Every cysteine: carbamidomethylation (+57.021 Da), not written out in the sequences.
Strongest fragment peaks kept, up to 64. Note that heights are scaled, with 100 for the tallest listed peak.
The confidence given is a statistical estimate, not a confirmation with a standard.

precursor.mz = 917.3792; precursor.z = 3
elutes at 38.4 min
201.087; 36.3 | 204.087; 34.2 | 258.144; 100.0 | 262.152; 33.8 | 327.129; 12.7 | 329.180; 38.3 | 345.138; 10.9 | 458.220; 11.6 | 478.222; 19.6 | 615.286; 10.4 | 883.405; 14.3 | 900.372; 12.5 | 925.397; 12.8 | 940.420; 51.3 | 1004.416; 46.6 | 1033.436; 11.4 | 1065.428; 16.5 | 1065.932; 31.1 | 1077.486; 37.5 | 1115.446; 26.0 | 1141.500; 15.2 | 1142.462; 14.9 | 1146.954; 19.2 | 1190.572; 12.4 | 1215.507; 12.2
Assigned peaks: b(3) at 258.14; y(9)-CH4SO at 940.42; y(9) at 1004.42; b(4) at 329.18; y(10)-CH4SO at 1077.49; internal AE at 201.09; y(2) at 262.15; y(19)++ isotope at 1065.93; y(4) at 478.22; y(20)++ at 1146.95; y(19)++ at 1065.43; y(10) at 1141.50; y(8)-CH4SO at 883.41; y(11)-CH4SO at 1190.57; b(5) at 458.22; y(5) at 615.29
Sequences that fit:
  SGIAEYSEDNAEDDLHGGM(ox)QHSQ(deam)SR (confidence 85%)
Chemical formula: C109H164N34O48S; Calculated monoisotopic mass: 2749.1158 Da; Cleavages seen: 9 of 24; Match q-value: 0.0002; Residues the ladder does not order: S1-I3, S7-L15, G17-Q20, S22-Q23, S24-R25

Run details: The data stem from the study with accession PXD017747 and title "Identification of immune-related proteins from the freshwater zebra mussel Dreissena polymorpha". Organism: Dreissena polymorpha. Peptides were produced with trypsin as the protease. Source instrument: Q Exactive HF.